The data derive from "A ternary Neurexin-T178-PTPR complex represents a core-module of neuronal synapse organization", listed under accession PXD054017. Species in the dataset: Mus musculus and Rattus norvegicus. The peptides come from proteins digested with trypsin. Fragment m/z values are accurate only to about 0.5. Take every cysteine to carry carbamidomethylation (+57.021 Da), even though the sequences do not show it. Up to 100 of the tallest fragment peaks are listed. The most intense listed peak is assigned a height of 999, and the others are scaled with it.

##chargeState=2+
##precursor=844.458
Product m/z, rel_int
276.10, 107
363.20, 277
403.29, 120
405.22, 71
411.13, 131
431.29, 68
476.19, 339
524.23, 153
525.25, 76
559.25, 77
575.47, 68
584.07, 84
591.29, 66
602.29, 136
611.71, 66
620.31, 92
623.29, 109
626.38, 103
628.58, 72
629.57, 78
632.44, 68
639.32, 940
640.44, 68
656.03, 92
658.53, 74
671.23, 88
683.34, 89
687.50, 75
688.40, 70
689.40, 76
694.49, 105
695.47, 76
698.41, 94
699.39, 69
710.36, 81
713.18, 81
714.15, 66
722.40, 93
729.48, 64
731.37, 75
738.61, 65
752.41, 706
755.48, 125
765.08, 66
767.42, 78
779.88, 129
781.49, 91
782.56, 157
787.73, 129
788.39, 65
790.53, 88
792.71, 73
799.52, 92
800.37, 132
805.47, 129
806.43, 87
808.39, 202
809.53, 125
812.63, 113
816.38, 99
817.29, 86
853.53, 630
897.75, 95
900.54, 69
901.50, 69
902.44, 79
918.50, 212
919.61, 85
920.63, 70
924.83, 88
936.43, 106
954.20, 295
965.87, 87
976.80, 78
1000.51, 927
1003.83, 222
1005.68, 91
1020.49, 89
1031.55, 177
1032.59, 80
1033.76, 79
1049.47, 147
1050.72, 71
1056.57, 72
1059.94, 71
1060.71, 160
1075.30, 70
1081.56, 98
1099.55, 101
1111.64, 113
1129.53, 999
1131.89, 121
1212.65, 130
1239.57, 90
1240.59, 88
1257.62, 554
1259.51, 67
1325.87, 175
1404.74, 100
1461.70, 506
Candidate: LLGFQEFTLYLSTR - almost certain
Cleavages seen: 11 of 13
Observed mass: 1686.901 Da
Residues whose order the peaks leave open: T13-R14
Fragment ions:
* 276.10 = y(2)
* 363.20 = y(3)
* 403.29 = a(4)
* 431.29 = b(4)
* 476.19 = y(4)
* 559.25 = b(5)
* 639.32 = y(5)
* 640.44 = y(5) iso1
* 671.23 = b(6)-NH3
* 731.37 = y(12)++
* 752.41 = y(6)
* 853.53 = y(7)
* 918.50 = b(8)-H2O
* 919.61 = b(8)-H2O iso1
* 936.43 = b(8)
* 1000.51 = y(8)
* 1031.55 = b(9)-H2O
* 1032.59 = b(9)-H2O iso1
* 1049.47 = b(9)
* 1129.53 = y(9)
* 1212.65 = b(10)
* 1239.57 = y(10)-H2O
* 1257.62 = y(10)
* 1404.74 = y(11)
* 1461.70 = y(12)